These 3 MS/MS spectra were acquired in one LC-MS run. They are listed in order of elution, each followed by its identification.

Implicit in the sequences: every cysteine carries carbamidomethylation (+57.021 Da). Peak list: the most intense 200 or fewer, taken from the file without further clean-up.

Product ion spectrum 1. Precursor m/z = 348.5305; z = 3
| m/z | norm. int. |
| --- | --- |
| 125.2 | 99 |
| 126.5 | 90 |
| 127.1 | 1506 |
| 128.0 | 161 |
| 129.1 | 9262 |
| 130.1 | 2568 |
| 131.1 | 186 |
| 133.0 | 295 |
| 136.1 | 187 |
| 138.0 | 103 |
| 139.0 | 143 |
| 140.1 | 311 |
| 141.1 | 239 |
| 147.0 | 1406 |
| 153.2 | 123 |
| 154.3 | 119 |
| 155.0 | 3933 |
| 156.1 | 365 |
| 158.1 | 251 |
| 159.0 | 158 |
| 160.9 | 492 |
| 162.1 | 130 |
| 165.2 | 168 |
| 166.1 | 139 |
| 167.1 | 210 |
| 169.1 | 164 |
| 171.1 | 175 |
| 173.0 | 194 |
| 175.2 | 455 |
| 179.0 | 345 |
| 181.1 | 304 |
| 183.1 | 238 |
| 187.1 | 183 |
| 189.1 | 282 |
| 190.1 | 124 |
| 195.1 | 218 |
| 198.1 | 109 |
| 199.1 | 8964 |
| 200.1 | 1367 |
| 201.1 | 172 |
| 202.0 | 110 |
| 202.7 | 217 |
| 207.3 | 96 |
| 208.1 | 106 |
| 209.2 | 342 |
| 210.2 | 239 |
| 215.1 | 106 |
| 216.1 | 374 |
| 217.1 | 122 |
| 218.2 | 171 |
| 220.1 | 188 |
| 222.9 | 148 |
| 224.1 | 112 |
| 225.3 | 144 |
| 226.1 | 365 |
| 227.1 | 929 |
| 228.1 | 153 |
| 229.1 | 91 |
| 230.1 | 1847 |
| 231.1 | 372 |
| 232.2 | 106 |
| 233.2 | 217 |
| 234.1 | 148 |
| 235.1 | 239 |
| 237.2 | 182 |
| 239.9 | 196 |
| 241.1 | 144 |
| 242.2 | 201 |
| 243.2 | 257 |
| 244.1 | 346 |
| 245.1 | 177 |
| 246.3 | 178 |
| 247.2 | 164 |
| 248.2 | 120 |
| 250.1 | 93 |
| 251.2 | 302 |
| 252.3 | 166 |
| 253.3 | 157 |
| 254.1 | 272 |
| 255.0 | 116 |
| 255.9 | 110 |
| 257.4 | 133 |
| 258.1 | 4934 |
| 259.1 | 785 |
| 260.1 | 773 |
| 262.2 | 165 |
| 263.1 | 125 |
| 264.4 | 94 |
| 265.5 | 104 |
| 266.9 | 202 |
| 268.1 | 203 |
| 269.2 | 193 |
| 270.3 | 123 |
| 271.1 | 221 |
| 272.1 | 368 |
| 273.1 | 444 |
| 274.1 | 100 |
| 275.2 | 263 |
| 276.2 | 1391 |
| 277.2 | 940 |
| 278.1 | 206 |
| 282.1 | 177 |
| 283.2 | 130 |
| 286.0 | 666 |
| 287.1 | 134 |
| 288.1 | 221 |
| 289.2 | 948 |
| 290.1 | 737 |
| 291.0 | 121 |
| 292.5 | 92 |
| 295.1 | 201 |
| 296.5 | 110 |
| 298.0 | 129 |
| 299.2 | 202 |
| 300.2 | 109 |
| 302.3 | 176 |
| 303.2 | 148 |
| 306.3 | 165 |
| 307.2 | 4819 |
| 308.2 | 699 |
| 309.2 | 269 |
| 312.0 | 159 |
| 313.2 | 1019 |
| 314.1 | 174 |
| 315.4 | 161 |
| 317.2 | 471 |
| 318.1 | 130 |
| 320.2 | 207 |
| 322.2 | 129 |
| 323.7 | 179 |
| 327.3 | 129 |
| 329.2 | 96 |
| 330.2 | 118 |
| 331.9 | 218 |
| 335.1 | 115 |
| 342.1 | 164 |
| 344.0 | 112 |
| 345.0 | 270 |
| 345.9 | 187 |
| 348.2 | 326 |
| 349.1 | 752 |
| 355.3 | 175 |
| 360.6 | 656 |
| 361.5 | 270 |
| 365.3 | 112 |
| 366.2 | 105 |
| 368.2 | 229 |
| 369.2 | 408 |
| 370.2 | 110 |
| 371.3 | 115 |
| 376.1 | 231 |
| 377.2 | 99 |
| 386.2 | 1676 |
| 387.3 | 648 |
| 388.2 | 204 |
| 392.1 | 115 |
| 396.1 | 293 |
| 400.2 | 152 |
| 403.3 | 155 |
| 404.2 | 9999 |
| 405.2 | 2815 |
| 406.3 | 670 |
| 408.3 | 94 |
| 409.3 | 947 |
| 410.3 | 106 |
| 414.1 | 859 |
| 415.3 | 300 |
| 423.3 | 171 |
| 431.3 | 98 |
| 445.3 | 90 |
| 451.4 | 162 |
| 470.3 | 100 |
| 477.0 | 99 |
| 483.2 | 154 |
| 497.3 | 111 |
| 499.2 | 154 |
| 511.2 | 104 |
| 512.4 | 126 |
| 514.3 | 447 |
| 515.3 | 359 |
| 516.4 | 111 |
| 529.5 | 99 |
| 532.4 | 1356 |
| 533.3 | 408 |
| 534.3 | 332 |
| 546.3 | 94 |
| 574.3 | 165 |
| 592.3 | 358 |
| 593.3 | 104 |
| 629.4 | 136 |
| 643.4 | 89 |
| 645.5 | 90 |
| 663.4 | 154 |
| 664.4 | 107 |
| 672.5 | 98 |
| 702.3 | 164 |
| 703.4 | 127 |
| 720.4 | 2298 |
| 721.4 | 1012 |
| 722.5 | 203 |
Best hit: LIPGMKPCK [0.99]
Modifications: only the fixed ones | Elemental formula: C46H82N12O11S2 | Theoretical neutral mass: 1042.5667 Da | Protein match: WAP domain-containing protein (WFDC10AL, A0A8D0J2P9) | Location: 39-47
Labelled peaks:
147.0,y1
307.2,y2
404.2,y3
532.4,y4
720.4,y6
409.3,y7^2
227.1,b2
129.1,y1-H2O
289.2,y2-H2O
386.2,y3-H2O
199.1,a2
405.2,y3+i
533.3,y4+i
721.4,y6+i

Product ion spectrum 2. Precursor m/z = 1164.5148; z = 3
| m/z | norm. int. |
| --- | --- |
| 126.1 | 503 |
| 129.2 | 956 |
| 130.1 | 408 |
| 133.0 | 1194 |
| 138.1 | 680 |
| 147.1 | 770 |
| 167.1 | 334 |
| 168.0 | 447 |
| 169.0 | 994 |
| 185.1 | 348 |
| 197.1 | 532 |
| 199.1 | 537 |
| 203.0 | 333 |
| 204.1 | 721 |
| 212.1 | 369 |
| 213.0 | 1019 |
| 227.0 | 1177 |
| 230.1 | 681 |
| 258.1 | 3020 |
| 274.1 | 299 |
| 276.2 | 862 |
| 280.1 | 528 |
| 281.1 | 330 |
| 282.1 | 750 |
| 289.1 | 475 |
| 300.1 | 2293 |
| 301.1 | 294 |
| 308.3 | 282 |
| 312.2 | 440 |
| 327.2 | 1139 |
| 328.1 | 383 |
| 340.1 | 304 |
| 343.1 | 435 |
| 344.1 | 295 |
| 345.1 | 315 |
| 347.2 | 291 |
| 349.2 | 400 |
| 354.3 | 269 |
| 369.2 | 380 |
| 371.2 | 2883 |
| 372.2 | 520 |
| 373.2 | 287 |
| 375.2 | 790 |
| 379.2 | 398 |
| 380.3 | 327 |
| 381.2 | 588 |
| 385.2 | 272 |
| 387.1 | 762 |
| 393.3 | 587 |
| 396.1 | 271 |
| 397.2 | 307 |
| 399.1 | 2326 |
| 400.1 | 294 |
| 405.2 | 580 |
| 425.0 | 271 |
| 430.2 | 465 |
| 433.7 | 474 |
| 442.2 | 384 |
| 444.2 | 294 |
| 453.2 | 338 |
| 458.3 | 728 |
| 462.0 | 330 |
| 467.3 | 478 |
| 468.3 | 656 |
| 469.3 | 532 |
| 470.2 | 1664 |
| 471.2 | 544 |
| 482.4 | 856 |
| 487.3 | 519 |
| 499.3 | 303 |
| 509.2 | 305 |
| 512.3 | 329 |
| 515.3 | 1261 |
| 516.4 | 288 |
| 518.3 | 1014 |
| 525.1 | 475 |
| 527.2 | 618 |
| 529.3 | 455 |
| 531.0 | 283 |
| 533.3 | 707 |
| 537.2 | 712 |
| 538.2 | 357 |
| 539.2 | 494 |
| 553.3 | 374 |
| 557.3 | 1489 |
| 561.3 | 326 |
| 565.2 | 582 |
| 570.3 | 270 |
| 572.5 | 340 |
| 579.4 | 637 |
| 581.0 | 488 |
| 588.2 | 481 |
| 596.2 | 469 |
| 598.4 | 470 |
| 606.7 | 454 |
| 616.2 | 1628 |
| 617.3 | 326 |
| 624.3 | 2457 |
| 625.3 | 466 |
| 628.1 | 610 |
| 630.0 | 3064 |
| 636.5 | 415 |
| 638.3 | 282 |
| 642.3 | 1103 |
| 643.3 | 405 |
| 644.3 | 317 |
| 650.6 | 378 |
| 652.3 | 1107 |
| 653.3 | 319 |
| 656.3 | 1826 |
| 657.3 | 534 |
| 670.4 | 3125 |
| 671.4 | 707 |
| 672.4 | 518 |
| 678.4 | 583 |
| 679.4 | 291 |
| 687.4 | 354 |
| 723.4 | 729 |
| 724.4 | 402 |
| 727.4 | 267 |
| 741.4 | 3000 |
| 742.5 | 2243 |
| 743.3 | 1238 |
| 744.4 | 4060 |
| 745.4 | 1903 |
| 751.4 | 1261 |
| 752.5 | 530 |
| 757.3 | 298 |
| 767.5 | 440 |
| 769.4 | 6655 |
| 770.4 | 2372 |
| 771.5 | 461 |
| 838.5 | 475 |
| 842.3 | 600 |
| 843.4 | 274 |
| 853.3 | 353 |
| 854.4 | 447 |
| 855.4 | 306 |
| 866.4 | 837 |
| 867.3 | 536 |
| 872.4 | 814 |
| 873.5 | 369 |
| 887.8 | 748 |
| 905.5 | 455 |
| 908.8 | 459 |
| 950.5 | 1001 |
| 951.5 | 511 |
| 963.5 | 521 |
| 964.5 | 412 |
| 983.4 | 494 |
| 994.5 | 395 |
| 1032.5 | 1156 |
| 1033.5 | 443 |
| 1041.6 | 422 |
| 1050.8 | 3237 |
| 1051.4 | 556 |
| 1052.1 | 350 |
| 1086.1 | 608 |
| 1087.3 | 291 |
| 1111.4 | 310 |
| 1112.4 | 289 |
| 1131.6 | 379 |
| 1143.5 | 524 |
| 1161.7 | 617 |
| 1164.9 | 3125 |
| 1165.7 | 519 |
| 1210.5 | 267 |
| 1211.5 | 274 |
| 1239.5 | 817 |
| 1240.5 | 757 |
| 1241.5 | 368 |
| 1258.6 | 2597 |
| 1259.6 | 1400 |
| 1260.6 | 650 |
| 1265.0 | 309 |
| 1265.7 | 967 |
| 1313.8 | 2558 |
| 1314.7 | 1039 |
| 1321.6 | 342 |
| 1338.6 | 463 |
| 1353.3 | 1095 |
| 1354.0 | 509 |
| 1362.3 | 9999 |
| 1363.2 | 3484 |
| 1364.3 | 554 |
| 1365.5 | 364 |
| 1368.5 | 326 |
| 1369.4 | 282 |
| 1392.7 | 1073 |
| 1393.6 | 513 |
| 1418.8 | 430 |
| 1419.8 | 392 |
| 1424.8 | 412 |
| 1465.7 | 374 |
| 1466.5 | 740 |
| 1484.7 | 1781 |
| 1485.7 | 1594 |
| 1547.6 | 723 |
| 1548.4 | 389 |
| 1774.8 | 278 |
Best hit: VPDSPCLPPPTCAPGGDCEPEPECKPELEEK [0.99]
Modifications: only the fixed ones | Elemental formula: C146H227N37O54S4 | Theoretical neutral mass: 3490.5037 Da
Labelled peaks:
147.1,y1
276.2,y2
405.2,y3
518.3,y4
744.4,y6
872.4,y7
1032.5,y8
1258.6,y10
630.0,y10^2
1484.7,y12
1050.8,y18^2
1313.8,y23^2
1362.3,y24^2
197.1,b2
312.2,b3
399.1,b4
656.3,b6
769.4,b7
866.4,b8
963.5,b9
482.4,b9^2
1321.6,b12
1392.7,b13
129.2,y1-H2O
258.1,y2-H2O
854.4,y7-H2O
1353.3,y24-H2O^2
381.2,b4-H2O
751.4,b7-H2O
169.0,a2
371.2,a4
741.4,a7
400.1,b4+i
657.3,b6+i
745.4,y6+i
752.5,b7-H2O+i
770.4,b7+i
867.3,b8+i
873.5,y7+i
1033.5,y8+i
1259.6,y10+i
1393.6,b13+i
1485.7,y12+i

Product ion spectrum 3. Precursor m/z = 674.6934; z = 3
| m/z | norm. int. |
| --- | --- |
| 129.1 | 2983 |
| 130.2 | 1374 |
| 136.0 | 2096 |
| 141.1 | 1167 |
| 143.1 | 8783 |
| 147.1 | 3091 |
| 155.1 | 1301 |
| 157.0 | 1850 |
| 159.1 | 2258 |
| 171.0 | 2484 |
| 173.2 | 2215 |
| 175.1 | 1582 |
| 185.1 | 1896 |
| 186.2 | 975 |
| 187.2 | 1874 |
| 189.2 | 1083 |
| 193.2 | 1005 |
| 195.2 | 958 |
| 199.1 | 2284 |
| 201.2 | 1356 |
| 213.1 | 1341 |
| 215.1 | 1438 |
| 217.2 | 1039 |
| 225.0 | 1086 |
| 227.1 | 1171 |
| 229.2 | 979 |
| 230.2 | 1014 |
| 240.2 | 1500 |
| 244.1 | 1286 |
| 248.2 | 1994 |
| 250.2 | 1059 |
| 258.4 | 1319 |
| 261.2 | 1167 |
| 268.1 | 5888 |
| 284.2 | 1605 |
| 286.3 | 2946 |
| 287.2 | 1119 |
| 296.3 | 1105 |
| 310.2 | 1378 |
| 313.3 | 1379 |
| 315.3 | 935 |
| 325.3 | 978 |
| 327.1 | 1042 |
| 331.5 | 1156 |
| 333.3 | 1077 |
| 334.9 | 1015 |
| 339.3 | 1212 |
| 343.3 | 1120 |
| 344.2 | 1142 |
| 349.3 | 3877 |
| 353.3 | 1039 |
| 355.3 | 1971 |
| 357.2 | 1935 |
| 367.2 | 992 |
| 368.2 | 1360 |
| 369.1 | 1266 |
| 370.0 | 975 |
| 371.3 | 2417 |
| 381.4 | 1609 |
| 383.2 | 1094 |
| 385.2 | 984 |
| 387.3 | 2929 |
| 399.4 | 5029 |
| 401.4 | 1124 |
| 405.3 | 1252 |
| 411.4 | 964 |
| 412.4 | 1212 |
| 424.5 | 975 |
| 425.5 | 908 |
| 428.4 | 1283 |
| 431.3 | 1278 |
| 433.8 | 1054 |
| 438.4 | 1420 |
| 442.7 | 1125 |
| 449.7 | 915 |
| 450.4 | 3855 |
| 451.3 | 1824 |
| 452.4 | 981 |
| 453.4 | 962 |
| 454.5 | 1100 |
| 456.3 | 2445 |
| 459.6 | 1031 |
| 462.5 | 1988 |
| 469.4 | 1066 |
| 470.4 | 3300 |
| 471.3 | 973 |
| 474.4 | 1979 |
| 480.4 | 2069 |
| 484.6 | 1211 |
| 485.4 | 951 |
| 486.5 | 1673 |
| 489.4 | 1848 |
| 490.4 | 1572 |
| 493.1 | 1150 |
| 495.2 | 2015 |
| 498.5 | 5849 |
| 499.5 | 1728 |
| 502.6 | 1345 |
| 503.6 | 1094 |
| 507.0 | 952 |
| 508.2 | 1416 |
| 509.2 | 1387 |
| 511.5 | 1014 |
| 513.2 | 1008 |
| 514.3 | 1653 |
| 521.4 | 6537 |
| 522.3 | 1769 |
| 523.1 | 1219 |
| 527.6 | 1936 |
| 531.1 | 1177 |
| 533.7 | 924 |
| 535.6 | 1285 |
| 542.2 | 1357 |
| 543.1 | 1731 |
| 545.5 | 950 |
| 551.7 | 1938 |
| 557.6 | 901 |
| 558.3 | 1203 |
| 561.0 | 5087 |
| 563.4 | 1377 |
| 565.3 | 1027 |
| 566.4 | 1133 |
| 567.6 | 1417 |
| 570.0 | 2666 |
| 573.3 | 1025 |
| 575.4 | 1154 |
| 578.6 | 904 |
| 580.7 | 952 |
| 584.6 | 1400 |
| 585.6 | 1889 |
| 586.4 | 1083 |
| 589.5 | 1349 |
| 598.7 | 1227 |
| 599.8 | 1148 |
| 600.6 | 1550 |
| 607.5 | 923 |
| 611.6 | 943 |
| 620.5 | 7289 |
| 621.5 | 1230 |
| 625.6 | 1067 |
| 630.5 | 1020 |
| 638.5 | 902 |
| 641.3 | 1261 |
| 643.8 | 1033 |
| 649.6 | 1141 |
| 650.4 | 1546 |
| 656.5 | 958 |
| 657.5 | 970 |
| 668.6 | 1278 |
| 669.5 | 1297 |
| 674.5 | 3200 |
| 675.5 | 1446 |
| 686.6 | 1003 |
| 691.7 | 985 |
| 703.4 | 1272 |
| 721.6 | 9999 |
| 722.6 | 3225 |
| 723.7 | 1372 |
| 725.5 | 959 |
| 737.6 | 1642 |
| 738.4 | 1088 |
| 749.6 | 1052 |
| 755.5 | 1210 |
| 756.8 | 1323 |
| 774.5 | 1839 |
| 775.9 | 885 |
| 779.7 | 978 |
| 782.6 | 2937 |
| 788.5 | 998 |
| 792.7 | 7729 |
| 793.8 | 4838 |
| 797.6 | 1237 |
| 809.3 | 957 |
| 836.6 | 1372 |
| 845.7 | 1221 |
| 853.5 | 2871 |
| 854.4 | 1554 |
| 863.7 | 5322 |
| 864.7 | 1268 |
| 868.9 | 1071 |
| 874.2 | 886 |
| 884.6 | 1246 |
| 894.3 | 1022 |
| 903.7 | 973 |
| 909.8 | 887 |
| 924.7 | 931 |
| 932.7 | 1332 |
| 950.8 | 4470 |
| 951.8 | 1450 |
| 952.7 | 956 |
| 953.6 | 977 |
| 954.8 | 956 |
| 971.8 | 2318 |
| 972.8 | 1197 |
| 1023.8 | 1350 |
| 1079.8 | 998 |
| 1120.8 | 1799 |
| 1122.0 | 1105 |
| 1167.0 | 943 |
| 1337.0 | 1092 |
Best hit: GIPSTLVSTSESAATVATTTK [0.99]
Modifications: none | Elemental formula: C85H148N22O34 | Theoretical neutral mass: 2021.0528 Da
Labelled peaks:
147.1,y1
248.2,y2
349.3,y3
450.4,y4
521.4,y5
620.5,y6
721.6,y7
792.7,y8
863.7,y9
950.8,y10
1079.8,y11
268.1,b3
355.3,b4
456.3,b5
668.6,b7
755.5,b8
143.1,a2
522.3,y5+i
621.5,y6+i
722.6,y7+i
793.8,y8+i
864.7,y9+i
951.8,y10+i

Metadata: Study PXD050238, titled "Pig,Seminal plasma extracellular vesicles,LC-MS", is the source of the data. Material from Sus scrofa domesticus was analysed. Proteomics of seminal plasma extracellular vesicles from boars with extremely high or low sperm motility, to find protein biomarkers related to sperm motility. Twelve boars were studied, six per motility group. The sample: strain: Yorkshire; material: seminal plasma extracellular vesicles; extract: ultracentrifugation-isolated vesicles, urea lysis, FASP trypsin digest. Protease used: trypsin. The fragmentation method was HCD, and the measurements were made on Orbitrap Fusion. Fragment tolerance: 0.5 m/z.